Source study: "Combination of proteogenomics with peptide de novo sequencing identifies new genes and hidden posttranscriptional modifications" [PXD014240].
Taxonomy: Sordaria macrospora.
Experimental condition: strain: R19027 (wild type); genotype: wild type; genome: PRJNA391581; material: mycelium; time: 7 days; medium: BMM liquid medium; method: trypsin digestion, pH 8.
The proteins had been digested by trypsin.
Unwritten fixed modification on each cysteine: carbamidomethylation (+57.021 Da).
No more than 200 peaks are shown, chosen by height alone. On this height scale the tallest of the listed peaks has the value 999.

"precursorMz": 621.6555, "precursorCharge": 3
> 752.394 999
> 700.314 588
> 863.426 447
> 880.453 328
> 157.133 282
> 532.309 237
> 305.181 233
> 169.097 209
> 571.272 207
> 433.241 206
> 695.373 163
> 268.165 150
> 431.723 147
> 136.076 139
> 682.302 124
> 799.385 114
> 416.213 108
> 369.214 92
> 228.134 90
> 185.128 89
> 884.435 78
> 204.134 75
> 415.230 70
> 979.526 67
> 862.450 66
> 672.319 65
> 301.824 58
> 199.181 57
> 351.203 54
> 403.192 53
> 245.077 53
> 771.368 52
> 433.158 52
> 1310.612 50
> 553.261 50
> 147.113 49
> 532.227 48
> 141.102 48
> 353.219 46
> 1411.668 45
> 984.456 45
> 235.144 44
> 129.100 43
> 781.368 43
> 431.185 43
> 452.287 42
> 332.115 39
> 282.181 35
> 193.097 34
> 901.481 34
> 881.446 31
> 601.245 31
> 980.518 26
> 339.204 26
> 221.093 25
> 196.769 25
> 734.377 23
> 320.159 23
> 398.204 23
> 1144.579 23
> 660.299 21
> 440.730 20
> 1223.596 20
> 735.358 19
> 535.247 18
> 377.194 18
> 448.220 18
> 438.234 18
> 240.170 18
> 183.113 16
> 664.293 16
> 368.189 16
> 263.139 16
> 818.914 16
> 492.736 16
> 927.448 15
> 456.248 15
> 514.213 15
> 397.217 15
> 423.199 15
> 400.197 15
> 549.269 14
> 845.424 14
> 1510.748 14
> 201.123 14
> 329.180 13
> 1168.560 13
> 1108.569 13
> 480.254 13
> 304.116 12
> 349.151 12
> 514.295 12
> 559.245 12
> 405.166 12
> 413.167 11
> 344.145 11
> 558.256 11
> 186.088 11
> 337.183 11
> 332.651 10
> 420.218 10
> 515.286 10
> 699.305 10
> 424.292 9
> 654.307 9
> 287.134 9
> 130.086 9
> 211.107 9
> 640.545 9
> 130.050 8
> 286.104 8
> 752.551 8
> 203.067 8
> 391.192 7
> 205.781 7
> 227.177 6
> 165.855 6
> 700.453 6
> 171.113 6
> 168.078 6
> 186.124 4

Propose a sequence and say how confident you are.
1) ALPAVTSDEVQGYVQTGK: 99%

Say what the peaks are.
y1 = 147.113, y2 = 204.134, y3 = 305.181, y4 = 433.241, y5 = 532.309, y6 = 695.373, y7 = 752.394, y8 = 880.453, y8 2+ = 440.730, y9 = 979.526, y10 = 1108.569, y11 = 1223.596, y12 = 1310.612, y13 = 1411.668, y14 = 1510.748, b2 = 185.128, b3 = 282.181, b4 = 353.219, b5 = 452.287, b9 = 884.435, y1-NH3 = 130.086, y2-H2O = 186.124, y4-H2O = 415.230, y4-NH3 = 416.213, y5-H2O = 514.295, y5-NH3 = 515.286, y7-H2O = 734.377, y7-NH3 = 735.358, y7-NH3 2+ = 368.189, y8-H2O = 862.450, y8-NH3 = 863.426, y8-H2O 2+ = 431.723, a2 = 157.133, a5 = 424.292, internal PA-CO = 141.102, internal PA = 169.097, internal AV = 171.113, internal VT-H2O = 183.113, internal QG = 186.088, internal GY-CO = 193.097, internal VT = 201.123, internal SD = 203.067, internal GY = 221.093, internal VQ = 228.134, internal YV-CO = 235.144, internal DE = 245.077, internal YV = 263.139, internal PAV = 268.165, internal TSD-H2O = 286.104, internal QTG = 287.134, internal TSD = 304.116, internal GYV = 320.159, internal VQT = 329.180, internal DEV = 344.145, internal QGY = 349.151, internal PAVT = 369.214, internal TSDE = 433.158, internal VQGY = 448.220, internal PAVTS = 456.248, internal PAVTSD = 571.272, imm. Y = 136.076

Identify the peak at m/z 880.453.
At m/z 880.453: y8, corresponding to the last 8 residues (QGYVQTGK), charge 1+.

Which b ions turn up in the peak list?
b2, b3, b4, b5 and b9.